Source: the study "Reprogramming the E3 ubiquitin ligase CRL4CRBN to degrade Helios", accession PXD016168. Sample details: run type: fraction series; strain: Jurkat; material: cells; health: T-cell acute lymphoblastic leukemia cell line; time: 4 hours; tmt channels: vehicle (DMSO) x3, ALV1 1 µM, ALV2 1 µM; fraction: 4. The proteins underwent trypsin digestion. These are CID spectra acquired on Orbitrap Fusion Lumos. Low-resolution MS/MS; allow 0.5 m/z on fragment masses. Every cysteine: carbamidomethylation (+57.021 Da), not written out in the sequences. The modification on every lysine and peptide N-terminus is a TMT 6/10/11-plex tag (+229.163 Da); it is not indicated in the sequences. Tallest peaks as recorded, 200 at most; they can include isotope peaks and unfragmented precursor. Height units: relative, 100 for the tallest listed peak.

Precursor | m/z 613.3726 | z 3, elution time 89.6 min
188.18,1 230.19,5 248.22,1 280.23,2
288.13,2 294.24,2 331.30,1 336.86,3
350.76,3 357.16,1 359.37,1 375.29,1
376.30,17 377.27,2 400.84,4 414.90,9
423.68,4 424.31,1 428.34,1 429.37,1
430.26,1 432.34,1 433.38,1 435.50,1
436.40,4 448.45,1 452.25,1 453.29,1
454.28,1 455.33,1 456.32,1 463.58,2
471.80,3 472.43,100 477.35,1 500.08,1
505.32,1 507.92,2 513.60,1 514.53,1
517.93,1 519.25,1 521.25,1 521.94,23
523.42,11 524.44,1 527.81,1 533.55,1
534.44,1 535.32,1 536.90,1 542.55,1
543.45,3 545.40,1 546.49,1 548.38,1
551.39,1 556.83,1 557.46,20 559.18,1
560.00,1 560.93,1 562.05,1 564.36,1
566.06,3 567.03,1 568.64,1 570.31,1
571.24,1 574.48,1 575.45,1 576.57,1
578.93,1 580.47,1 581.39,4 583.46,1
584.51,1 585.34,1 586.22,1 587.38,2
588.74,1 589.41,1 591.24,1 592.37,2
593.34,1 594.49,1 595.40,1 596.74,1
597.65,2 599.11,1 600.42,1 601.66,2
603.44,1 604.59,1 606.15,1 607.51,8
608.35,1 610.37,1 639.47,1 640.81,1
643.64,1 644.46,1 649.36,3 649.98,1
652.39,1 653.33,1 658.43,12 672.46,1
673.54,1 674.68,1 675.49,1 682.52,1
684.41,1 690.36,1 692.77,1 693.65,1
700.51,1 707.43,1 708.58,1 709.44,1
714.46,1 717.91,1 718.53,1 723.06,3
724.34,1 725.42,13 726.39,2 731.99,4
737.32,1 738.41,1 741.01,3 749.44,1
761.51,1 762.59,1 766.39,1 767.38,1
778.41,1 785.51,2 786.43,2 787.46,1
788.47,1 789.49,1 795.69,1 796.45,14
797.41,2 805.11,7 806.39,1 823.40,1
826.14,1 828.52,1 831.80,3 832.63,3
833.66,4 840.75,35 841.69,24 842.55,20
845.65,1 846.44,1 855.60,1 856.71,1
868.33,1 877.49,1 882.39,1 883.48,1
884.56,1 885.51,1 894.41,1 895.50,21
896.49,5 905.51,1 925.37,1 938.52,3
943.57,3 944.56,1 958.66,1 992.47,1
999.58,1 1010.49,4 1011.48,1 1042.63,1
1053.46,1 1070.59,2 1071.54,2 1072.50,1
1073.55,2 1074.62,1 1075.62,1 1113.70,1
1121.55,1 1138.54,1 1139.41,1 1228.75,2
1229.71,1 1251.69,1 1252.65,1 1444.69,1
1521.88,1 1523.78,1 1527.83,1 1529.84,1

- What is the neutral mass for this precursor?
  With 1.00728 as the proton mass, (m/z − 1.00728) × 3 = 1837.096 Da.

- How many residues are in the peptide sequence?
  10 residues long.

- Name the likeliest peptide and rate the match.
  1. KLQDVADSFK, very strong

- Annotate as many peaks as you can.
  b1^2+ at 294.24 | b2^2+ at 350.76 | y1 at 376.30 | y1 isotope at 377.27 | b3^2+ at 414.90 | b4^2+ at 472.43 | b5^2+ at 521.94 | y2 at 523.42 | y2 isotope at 524.44 | b6^2+ at 557.46 | b1 at 587.38 | y3-H2O at 592.37 | y3-H2O isotope at 593.34 | parent-H2O^3+ at 607.51 | b8-H2O^2+ at 649.36 | b8^2+ at 658.43 | b9-H2O^2+ at 723.06 | y4 at 725.42 | y4 isotope at 726.39 | b9^2+ at 731.99 | y5 at 796.45 | y5 isotope at 797.41 | y6 at 895.50 | y6 isotope at 896.49 | b4 at 943.57 | b4 isotope at 944.56 | y7 at 1010.49 | y7 isotope at 1011.48 | b7 at 1228.75 | b7 isotope at 1229.71

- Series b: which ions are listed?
  b1, b2, b3, b4, b5, b6, b7, b8 and b9.

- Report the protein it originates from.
  RANBP2-like and GRIP domain-containing protein 1 (RGPD1, P0DJD0), residues 1433 to 1442; it is shared, with other genes numbering 6.

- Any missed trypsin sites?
  missed=1; after K1.

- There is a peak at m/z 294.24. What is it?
  mz=294.24; ion=b1^2+; description=the first residue (K), charge 2+